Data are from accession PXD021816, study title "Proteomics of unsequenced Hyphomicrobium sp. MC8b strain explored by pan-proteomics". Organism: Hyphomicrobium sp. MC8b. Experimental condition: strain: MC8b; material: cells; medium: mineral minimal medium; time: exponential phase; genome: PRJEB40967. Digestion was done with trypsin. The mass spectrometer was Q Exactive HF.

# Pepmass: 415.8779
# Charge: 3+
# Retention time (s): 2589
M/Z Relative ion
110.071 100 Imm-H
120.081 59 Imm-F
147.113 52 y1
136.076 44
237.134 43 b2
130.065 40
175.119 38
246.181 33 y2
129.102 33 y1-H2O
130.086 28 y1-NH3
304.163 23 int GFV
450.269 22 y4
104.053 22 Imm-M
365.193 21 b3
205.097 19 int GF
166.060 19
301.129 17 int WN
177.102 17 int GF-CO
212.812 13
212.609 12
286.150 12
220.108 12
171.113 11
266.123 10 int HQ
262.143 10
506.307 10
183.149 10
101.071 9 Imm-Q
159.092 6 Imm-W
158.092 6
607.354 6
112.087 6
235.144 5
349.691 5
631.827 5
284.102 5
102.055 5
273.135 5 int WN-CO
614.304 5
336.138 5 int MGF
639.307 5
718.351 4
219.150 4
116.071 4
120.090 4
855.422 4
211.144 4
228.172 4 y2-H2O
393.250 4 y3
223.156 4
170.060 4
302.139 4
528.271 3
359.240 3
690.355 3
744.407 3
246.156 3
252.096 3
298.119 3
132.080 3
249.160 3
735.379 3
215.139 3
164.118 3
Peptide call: VHQWNMGFVK
Probability correct: 99%
Modified residues: none | Chemical formula: C58H84N16O13S | Intensity explained: 60% | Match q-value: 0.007 | Order not shown by the fragments: V1-H2, W4-M6